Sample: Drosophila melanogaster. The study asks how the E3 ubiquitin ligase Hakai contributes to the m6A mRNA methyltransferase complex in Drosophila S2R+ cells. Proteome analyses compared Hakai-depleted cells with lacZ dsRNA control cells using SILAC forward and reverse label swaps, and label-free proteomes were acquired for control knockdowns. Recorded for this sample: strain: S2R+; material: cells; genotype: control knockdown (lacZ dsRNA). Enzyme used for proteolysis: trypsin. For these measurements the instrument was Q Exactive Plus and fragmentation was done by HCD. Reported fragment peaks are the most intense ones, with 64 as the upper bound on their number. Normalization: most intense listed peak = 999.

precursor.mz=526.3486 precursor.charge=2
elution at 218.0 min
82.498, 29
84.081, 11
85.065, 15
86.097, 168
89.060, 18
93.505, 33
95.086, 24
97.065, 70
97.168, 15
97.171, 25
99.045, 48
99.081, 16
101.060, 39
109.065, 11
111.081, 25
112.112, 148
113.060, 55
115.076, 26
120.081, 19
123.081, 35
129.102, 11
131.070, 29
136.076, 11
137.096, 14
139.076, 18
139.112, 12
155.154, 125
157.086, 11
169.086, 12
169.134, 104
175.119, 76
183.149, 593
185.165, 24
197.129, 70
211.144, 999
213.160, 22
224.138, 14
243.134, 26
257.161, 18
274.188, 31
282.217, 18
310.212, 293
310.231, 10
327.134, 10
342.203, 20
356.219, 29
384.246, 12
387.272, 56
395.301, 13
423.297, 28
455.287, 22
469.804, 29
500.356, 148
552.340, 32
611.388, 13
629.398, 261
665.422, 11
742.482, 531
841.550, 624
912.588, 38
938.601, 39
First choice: [Delta:H(2)C(2)]-IAVLELIVR (favoured, 80%); another sequence or form (outside chance, 20%)
Observed mass: 1050.683 Da
Peak annotations:
* 211.144 = b2
* 841.550 = y7
* 183.149 = a2
* 742.482 = y6
* 310.212 = b3
* 629.398 = y5
* 86.097 = imm L/I
* 112.112 = a1
* 500.356 = y4
* 175.119 = y1
* 387.272 = y3
* 912.588 = y8
* 552.340 = b5
* 274.188 = y2
* 356.219 = int. LEL
* 423.297 = b4
* 243.134 = int. LE
* 185.165 = int. VL-28
* 213.160 = int. VL
* 455.287 = int. VLEL
* 342.203 = int. VLE
* 257.161 = y2-17
* 282.217 = a3
* 395.301 = a4
* 611.388 = y5-18
* 665.422 = b6